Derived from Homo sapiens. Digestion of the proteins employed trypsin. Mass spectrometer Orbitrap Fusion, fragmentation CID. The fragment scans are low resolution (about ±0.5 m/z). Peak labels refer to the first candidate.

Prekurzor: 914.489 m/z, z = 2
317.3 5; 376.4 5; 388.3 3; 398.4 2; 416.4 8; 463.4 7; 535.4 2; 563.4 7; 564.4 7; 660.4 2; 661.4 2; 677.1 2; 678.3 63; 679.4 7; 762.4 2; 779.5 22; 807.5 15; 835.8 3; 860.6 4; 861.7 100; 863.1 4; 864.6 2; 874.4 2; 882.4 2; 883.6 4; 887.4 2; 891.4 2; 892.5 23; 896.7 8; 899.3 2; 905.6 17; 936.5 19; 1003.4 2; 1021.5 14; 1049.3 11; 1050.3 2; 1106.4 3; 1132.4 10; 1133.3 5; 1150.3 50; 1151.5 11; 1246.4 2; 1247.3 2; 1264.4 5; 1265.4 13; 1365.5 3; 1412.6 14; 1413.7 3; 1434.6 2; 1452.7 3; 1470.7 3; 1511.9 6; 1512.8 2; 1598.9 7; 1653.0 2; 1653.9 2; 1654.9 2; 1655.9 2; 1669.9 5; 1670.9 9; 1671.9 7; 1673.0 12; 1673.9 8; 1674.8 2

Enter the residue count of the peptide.
12 residues.

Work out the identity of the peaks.
- 376.4: y1
- 463.4: y2
- 779.5: y5
- 892.5: y6
- 1021.5: y7
- 1265.4: y9
- 1412.6: y10
- 1511.9: y11
- 317.3: b1
- 416.4: b2
- 563.4: b3
- 807.5: b5
- 936.5: b6
- 1049.3: b7
- 1365.5: b10
- 1452.7: b11
- 762.4: y5-NH3
- 874.4: y6-H2O
- 388.3: a2
- 535.4: a3
- 678.3: y4 or b4
- 1150.3: y8 or b8
- 905.6: prec-H2O^2+
- 1050.3: b7 M+1
- 1413.7: y10 M+1
- 1512.8: y11 M+1

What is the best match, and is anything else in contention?
[+229.1629]-SVFDEELTNTSK[+229.1629]
How sure: 99%

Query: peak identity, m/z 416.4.
At m/z 416.4 the ion is b2, which denotes the first 2 residues (SV), charge 1+.

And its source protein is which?
Probable ATP-dependent RNA helicase DDX27 (DDX27, Q96GQ7), residues 715 to 726.

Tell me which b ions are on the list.
b1, b2, b3, b5, b6, b7, b10 and b11.

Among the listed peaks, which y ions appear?
y1, y2, y5, y6, y7, y9, y10 and y11.